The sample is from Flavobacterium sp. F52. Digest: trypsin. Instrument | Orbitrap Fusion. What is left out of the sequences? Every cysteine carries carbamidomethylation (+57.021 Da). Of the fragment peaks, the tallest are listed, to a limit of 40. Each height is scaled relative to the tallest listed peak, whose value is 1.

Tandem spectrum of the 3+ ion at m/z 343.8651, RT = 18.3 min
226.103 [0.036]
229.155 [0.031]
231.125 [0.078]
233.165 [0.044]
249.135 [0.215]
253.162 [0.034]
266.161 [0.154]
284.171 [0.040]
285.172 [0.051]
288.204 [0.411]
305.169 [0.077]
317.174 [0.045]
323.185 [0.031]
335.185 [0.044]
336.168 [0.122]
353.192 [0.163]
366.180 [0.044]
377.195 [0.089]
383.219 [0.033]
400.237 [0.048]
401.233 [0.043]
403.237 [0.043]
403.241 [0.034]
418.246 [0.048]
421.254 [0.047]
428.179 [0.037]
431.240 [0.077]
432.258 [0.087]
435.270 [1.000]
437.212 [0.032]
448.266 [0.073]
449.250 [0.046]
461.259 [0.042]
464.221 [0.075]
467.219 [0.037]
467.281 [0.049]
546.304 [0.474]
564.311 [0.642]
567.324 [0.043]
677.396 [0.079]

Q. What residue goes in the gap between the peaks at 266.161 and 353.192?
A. That is a gap of 87.031, so it matches serine (S) (residue mass 87.032).

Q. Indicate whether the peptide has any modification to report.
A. Nope.

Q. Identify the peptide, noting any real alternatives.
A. KHSLEFLR 0.99

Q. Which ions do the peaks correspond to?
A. 249.135 -> b2-NH3; 266.161 -> b2; 288.204 -> y2; 335.185 -> b3-H2O; 336.168 -> b3-NH3; 353.192 -> b3; 418.246 -> y3-NH3; 435.270 -> y3; 448.266 -> b4-H2O; 449.250 -> b4-NH3; 546.304 -> y4-H2O; 564.311 -> y4; 677.396 -> y5

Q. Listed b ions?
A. b2 and b3.

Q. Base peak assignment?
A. Ion: y3. m/z: 435.270. Corresponds to the last 3 residues (FLR), charge 1+.

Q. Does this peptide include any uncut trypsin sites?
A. 1 missed, following K1.

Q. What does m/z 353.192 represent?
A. The peak at m/z 353.192 comes from b3, that is, the first 3 residues (KHS), charge 1+.